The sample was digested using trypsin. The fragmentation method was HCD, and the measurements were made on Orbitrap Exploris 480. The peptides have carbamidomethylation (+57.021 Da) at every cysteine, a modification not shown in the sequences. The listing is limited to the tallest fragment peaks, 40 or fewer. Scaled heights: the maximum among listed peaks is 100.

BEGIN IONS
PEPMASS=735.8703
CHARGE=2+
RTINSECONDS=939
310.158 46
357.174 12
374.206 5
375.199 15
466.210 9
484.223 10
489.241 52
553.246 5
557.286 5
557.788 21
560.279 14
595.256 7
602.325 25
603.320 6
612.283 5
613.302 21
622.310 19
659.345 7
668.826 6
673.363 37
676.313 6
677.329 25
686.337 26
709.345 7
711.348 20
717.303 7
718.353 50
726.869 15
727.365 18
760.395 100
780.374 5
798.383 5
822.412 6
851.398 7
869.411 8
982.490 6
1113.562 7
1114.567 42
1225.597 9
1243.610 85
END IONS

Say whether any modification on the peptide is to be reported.
The answer is yes: biotinylation on K4.

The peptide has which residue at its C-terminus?
The residue is arginine (R).

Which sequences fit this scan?
- VQEK[Biotin]SAINEAR	good

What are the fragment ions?
357.174  b3
375.199  y3
466.210  internal EK[Biotin]-18
484.223  internal EK[Biotin]
489.241  y4
557.788  y8^2+
602.325  y5
612.283  internal QEK[Biotin]
613.302  b9^2+
622.310  y9^2+
673.363  y6
677.329  y10-18^2+
686.337  y10^2+
711.348  b4
726.869  p-18^2+
727.365  p-17^2+
760.395  y7
780.374  b5-18
798.383  b5
869.411  b6
1114.567  y8
1225.597  b9
1243.610  y9

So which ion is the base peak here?
m/z 760.395 is identified as y7, representing the last 7 residues (SAINEAR), charge 1+.

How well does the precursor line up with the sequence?
The deviation from the calculated m/z of 735.8721 is -2.5 ppm.